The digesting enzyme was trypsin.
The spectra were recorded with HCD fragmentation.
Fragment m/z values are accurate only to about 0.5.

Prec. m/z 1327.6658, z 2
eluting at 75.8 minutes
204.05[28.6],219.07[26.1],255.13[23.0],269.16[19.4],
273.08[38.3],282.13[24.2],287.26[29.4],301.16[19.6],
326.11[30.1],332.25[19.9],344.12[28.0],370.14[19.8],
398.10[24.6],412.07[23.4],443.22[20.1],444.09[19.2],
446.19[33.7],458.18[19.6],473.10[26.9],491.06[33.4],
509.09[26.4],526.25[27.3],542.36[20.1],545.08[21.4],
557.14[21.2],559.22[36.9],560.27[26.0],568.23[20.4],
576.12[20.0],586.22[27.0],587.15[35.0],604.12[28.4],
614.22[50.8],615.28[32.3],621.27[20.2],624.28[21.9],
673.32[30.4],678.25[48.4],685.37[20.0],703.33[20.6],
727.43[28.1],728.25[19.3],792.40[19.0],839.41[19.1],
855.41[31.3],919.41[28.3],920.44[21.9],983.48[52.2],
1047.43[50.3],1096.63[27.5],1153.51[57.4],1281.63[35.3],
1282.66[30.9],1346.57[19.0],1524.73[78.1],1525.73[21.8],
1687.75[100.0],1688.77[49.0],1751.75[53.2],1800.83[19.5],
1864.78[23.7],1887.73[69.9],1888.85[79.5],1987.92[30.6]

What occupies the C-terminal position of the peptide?
Arginine [R].

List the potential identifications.
GSQAFLVSIYNEQGIQQIGLEM(ox)GR [99%]

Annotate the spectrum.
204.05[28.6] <?>,219.07[26.1] <?>,255.13[23.0] <b3-H2O>,269.16[19.4] <?>,
273.08[38.3] <b3>,282.13[24.2] <?>,287.26[29.4] <?>,301.16[19.6] <?>,
326.11[30.1] <b4-H2O>,332.25[19.9] <?>,344.12[28.0] <b4>,370.14[19.8] <?>,
398.10[24.6] <?>,412.07[23.4] <?>,443.22[20.1] <?>,444.09[19.2] <?>,
446.19[33.7] <?>,458.18[19.6] <?>,473.10[26.9] <b5-H2O>,491.06[33.4] <b5>,
509.09[26.4] <?>,526.25[27.3] <?>,542.36[20.1] <?>,545.08[21.4] <?>,
557.14[21.2] <?>,559.22[36.9] <?>,560.27[26.0] <?>,568.23[20.4] <?>,
576.12[20.0] <?>,586.22[27.0] <b6-H2O>,587.15[35.0] <b6-NH3>,604.12[28.4] <b6 or y5-NH3>,
614.22[50.8] <?>,615.28[32.3] <?>,621.27[20.2] <y5>,624.28[21.9] <?>,
673.32[30.4] <y12++>,678.25[48.4] <y6>,685.37[20.0] <b7-H2O>,703.33[20.6] <b7>,
727.43[28.1] <?>,728.25[19.3] <?>,792.40[19.0] <?>,839.41[19.1] <?>,
855.41[31.3] <?>,919.41[28.3] <y8>,920.44[21.9] <?>,983.48[52.2] <?>,
1047.43[50.3] <y9>,1096.63[27.5] <?>,1153.51[57.4] <?>,1281.63[35.3] <?>,
1282.66[30.9] <?>,1346.57[19.0] <?>,1524.73[78.1] <?>,1525.73[21.8] <?>,
1687.75[100.0] <?>,1688.77[49.0] <?>,1751.75[53.2] <y15>,1800.83[19.5] <?>,
1864.78[23.7] <y16>,1887.73[69.9] <?>,1888.85[79.5] <?>,1987.92[30.6] <?>

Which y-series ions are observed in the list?
y5, y6, y8, y9, y12, y15 and y16.

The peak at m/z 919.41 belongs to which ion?
m/z 919.41 = y8; the last 8 residues (QIGLEMGR), charge 1+.